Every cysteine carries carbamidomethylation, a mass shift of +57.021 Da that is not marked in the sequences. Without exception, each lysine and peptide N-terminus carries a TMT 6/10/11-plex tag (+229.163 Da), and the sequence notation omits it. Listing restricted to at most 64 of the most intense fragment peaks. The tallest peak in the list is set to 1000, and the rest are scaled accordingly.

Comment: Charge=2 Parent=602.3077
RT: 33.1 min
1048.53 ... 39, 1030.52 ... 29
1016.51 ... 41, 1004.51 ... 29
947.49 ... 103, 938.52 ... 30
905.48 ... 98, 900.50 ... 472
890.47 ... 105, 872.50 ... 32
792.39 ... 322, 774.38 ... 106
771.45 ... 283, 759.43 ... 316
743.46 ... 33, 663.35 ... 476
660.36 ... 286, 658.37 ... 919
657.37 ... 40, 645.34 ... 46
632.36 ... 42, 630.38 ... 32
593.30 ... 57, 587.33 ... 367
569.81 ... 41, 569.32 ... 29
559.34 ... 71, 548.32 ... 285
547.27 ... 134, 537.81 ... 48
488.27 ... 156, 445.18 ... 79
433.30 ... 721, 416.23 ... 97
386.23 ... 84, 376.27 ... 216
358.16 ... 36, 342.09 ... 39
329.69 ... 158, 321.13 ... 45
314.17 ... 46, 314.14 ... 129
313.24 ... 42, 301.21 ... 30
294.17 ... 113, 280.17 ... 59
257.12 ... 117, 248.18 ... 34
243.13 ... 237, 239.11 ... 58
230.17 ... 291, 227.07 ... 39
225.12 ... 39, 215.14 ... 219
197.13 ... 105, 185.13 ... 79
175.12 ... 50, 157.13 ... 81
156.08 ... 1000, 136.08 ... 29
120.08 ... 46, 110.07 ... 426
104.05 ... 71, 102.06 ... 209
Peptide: ADMIVMGTH
Probability: 0.99
Modifications: only the fixed ones
Monoisotopic mass: 1202.5991 Da
Mass error: +1.5 ppm
Matched intensity: 34%
Backbone bonds with an ion: 8 of 8
Residues the ladder does not order: none
Fragment ions: 104.05 -> Imm-M | 110.07 -> Imm-H | 156.08 -> y1 | 230.17 -> tag ion | 239.11 -> y2-H2O | 257.12 -> y2 | 301.21 -> b1 | 314.14 -> y3 | 416.23 -> b2 | 445.18 -> y4 | 547.27 -> b3 | 593.30 -> p-H2O 2+ | 632.36 -> a4 | 660.36 -> b4 | 759.43 -> b5 | 890.47 -> b6 | 947.49 -> b7 | 1030.52 -> b8-H2O | 1048.53 -> b8

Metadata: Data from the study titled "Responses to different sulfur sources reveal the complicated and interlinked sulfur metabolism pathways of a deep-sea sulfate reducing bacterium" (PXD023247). The sample was sourced from Oceanidesulfovibrio marinus. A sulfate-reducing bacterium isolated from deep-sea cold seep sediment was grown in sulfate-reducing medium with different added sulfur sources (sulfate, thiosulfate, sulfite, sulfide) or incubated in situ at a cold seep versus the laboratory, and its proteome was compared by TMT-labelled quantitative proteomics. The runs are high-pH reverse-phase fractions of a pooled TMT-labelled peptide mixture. Recorded for this sample: run type: fraction series; strain: CS1; material: cells. Proteins were digested with trypsin. Acquisition details: instrument Q Exactive Plus, fragmentation HCD.